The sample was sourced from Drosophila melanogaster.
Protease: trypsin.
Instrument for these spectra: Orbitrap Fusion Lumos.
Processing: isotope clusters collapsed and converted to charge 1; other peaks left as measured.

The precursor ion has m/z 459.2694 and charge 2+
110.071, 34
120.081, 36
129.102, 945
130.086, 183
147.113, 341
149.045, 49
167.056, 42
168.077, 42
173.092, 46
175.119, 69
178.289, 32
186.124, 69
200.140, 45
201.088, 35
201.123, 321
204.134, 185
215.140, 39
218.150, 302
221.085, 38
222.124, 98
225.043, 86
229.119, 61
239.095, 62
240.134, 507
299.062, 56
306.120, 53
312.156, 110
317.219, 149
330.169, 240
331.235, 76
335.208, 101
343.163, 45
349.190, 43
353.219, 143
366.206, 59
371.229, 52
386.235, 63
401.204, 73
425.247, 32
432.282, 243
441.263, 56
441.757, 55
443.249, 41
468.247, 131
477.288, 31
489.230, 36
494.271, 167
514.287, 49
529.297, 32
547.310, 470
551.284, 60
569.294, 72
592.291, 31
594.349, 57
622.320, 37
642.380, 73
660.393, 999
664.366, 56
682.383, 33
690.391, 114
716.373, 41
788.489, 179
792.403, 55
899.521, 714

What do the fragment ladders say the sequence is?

The neutral mass calculated from the precursor m/z 459.2694 and charge 2+ is 916.524 Da.

y-ion series, C-terminus onward, starting at 19.018 (water plus a proton):
y1 147.113: +128.095 = K
y2 218.150: +71.037 = A
y3 331.235: +113.085 = L/I
y4 432.282: +101.047 = T
y5 547.310: +115.028 = D
y6 660.393: +113.083 = L/I
y7 788.489: +128.096 = K
Final y -> MH+: 129.04 = E

The sequence assigned to this spectrum is EKLDTLAK, and its computed mass is 916.523 Da. The steps do not tell L from I, so the letters chosen there are not shown by the ladders.

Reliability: confident
Fragment ions: y1-H2O = 129.102 | y1-NH3 = 130.086 | y1 = 147.113 | y2-H2O = 200.140 | y2-NH3 = 201.123 | internal-TL = 215.140 | y2 = 218.150 | internal-LD = 229.119 | b2-H2O = 240.134 | internal-LDT-H2O = 312.156 | internal-LDT = 330.169 | y3 = 331.235 | b3-H2O = 353.219 | b3 = 371.229 | y7-NH3^2+ = 386.235 | internal-DTLA = 401.204 | y4 = 432.282 | internal-LDTL = 443.249 | b4-H2O = 468.247 | y5-H2O = 529.297 | y5 = 547.310 | b5-H2O = 569.294 | y6-H2O = 642.380 | y6 = 660.393 | b6-H2O = 682.383 | y7 = 788.489